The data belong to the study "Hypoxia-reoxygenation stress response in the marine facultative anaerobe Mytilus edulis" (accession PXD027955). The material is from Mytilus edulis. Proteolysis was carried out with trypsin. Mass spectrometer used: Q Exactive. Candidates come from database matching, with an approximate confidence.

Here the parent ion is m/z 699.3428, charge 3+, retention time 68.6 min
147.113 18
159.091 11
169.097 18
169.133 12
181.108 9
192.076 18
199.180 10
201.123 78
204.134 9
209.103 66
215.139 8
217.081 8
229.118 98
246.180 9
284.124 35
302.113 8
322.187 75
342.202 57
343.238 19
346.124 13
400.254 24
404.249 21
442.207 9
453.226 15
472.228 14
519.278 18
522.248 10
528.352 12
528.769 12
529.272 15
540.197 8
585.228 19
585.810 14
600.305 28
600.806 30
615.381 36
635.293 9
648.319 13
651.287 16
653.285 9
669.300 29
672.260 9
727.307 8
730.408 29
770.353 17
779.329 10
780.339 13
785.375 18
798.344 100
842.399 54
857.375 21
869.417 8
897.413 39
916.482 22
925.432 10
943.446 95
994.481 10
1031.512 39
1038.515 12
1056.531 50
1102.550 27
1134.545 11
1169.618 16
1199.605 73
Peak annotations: y1 147.113, W immonium 159.091, int PA 169.097, a2 181.108, int EV-CO 201.123, b2 209.103, int SE 217.081, int EV 229.118, y2 246.180, int PAD 284.124, int DW 302.113, b3 322.187, int SEE 346.124, b4 453.226, b5-H2O 522.248, y4 528.352, int PADWD 585.228, y10++ 600.305, y10++ iso1 600.806, y5 615.381, b6-H2O 651.287, b6 669.300, int PADWDS 672.260, y6 730.408, a7 770.353, b7-H2O 780.339, b7 798.344, a8 869.417, b8 897.413, y7 916.482, y8 1031.512, y9 1102.550, y10 1199.605
Candidates, best first:
- AHLMSEEVPADWDSK[+57.0215]PVK (favoured, 65%)
- AHLMSEEVPADWDSKPVK[+57.0215] (outside chance, 5%)
The fragments leave the site open.